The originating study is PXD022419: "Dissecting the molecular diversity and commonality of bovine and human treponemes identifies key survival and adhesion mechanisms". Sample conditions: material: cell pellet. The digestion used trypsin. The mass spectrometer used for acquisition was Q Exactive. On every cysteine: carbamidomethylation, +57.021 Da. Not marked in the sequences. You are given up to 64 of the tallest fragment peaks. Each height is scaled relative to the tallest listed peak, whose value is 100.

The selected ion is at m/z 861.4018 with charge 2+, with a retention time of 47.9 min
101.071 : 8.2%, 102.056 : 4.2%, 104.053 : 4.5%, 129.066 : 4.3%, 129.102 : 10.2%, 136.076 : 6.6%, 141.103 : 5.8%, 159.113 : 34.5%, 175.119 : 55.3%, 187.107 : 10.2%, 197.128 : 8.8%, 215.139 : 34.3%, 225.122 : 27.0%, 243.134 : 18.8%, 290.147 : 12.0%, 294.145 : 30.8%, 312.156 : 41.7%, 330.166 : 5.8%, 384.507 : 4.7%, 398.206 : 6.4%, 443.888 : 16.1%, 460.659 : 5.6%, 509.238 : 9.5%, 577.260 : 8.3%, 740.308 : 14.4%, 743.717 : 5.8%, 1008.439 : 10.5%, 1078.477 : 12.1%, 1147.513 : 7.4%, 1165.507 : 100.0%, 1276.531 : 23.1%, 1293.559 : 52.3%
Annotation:
ion	m/z
imm Q	101.071
a1	102.056
imm Y	136.076
internal SV-CO	159.113
y1	175.119
internal SV	187.107
a2	215.139
b2-H2O	225.122
b2	243.134
y2	290.147
b3-H2O	312.156
b3	330.166
y5	577.260
y6	740.308
y10	1078.477
y11-H2O	1147.513
y11	1165.507
y12-NH3	1276.531
y12	1293.559
Possible peptides:
#1 ELSVQSAN[Ammonia-loss]GIYSAEDR - 0.70
#2 anything else - 0.30